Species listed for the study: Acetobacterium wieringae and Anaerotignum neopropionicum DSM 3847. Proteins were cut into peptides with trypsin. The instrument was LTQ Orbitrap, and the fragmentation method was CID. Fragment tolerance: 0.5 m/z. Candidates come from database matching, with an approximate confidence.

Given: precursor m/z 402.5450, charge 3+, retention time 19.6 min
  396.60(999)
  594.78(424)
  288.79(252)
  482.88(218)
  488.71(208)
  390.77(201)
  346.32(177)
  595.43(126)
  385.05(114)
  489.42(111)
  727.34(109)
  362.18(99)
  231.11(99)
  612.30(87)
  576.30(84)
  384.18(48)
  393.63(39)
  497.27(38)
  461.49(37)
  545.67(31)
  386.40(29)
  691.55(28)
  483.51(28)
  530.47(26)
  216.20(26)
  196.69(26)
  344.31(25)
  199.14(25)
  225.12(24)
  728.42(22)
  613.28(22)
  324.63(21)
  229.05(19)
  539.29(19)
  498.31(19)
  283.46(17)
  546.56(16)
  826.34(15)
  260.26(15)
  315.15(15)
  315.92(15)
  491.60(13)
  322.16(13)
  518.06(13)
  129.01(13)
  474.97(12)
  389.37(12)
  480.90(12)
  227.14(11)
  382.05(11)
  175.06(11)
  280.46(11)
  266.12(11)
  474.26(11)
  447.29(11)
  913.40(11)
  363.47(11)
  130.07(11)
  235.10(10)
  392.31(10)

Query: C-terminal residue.
K, that is, lysine.

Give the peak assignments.
362.18 y(3) +SKK | 461.49 y(4) +V | 576.30 y(5) +D | 288.79 y(5)++ | 691.55 y(6) +D | 346.32 y(6)++ | 482.88 y(8)++ +C[Carbamidomethyl]L | 344.31 y(3)-H2O | 225.12 b(2)-NH3 | 384.18 b(3)-H2O | 497.27 b(4)-H2O | 612.30 b(5)-H2O | 727.34 b(6)-H2O | 231.11 y(4)++ or y(6)+++ | 396.60 precursor-H2O+++ | 728.42 b(6)-H2O M+1

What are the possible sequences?
QIC[Carbamidomethyl]LDDVSKK
Reliability: almost certain

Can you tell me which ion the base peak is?
You are looking at precursor-H2O+++ at m/z 396.60, which corresponds to the whole peptide after loss of water.

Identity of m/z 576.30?
mz=576.30; ion=y(5); description=the last 5 residues (DVSKK), charge 1+

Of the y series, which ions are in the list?
y3, y4, y5, y6 and y8.